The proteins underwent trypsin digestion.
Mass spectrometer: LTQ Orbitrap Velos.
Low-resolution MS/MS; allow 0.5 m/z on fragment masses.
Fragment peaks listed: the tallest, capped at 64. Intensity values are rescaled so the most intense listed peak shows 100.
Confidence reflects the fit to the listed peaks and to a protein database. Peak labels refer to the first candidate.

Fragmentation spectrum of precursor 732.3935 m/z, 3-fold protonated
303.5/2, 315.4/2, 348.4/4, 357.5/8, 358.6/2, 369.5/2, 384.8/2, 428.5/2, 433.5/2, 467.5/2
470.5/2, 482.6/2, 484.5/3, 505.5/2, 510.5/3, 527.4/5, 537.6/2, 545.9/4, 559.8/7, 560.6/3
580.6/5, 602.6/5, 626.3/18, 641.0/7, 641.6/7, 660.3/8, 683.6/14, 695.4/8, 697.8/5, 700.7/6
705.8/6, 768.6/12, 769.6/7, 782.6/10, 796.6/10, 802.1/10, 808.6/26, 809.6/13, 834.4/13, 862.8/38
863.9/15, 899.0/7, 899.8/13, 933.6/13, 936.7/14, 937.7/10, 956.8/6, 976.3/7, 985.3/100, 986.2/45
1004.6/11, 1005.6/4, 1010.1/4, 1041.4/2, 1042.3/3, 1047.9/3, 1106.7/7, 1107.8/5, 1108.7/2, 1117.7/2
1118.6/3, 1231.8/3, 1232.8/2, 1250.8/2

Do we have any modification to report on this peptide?
Modifications to report: none.

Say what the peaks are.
{"768.6": "y(7)", "899.0": "y(17)++", "985.3": "y(19)++ +GD"}

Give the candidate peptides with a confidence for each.
IIGDASTQTDALKLPSSQPPR, probability 99%

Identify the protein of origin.
Zinc finger MYM-type containing 4 (ZMYM4, A0A8V0YM13), residues 892 to 912.

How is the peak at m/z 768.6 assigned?
The signal at m/z 768.6 corresponds to y(7), namely the last 7 residues (PSSQPPR), charge 1+.

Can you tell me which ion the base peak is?
m/z 985.3 represents y(19)++, namely the last 19 residues (GDASTQTDALKLPSSQPPR), charge 2+.

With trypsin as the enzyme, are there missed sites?
Yes, 1: after K13.